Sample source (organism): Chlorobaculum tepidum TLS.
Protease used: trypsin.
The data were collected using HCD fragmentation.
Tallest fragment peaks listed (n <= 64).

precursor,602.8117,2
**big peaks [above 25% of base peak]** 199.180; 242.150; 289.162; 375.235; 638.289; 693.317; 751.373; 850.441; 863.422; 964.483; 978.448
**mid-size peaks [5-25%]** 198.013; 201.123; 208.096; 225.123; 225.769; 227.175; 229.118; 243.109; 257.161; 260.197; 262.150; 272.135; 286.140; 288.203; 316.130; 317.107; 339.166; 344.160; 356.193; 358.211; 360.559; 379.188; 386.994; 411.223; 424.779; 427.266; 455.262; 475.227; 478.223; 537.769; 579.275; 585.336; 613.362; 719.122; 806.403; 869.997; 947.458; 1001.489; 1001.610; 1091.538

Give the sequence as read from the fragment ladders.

Precursor: m/z 602.8117; charge: 2+; neutral mass: 1203.609 Da.

y ladder (C-terminus first), start = water + proton (19.018):
y2 262.150: +243.132 = maybe D + K, or R + S; order not shown
y4 478.223: +216.073 = maybe D + T, or E + S; order not shown
y5 579.275: +101.052 = T
y6 693.317: +114.042 = N
y7 806.403: +113.086 = L/I
y8 863.422: +57.019 = G
y9 978.448: +115.026 = D
y10 1091.538: +113.090 = L/I
From the final y ion to the full peptide (MH+): 113.08 = L/I

Sequence with mass gaps: LLDGLNT(216.073 Da)(243.132 Da). L is written for L/I.

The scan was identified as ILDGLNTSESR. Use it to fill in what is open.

216.073 Da is SE, whose residues add up to 216.075.
243.132 Da is SR, whose residues add up to 243.133.
Calculated mass 1203.610 Da; observed 1203.609 Da.

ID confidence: secure, 99%
Fragment assignments:
978.448  y9
199.180  a2
863.422  y8
693.317  y6
262.150  y2
1091.538  y10
227.175  b2
286.140  int(LDG)
579.275  y5
478.223  y4
806.403  y7
Apparently also in the isolation window: LQNVLYADNR, charge 2, m/z 603.32; its peaks: b2 242.150, y2 289.162, b3 356.193, b4 455.262, y4 475.227, y5 638.289, y6 751.373, y7 850.441, y8 964.483